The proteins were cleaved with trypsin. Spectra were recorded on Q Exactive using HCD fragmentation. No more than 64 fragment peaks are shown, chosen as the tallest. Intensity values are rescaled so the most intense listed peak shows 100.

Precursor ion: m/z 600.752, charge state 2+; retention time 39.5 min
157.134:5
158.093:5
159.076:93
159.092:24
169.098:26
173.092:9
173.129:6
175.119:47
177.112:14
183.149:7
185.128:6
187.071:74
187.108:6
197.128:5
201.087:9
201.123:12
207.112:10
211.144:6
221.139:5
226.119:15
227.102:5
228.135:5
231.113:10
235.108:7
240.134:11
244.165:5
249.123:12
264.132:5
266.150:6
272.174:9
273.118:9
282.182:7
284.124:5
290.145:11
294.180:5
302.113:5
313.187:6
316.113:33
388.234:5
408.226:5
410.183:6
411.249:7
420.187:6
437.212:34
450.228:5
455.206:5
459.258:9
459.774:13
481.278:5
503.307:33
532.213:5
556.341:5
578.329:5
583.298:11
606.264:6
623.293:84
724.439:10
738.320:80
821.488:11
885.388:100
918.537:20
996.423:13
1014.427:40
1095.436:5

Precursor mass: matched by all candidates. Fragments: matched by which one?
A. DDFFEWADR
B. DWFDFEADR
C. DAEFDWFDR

Answer: C

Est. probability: 99%
Marked peaks: 175.119 is y(1) | 290.145 is y(2) | 437.212 is y(3) | 623.293 is y(4) | 738.320 is y(5) | 885.388 is y(6) | 1014.427 is y(7) | 187.071 is b(2) | 316.113 is b(3) | 158.093 is y(1)-NH3 | 273.118 is y(2)-NH3 | 420.187 is y(3)-NH3 | 606.264 is y(4)-NH3 | 996.423 is y(7)-H2O | 159.076 is a(2) | 173.092 is AE-CO internal | 201.087 is AE internal | 302.113 is DW internal | 159.092 is imm W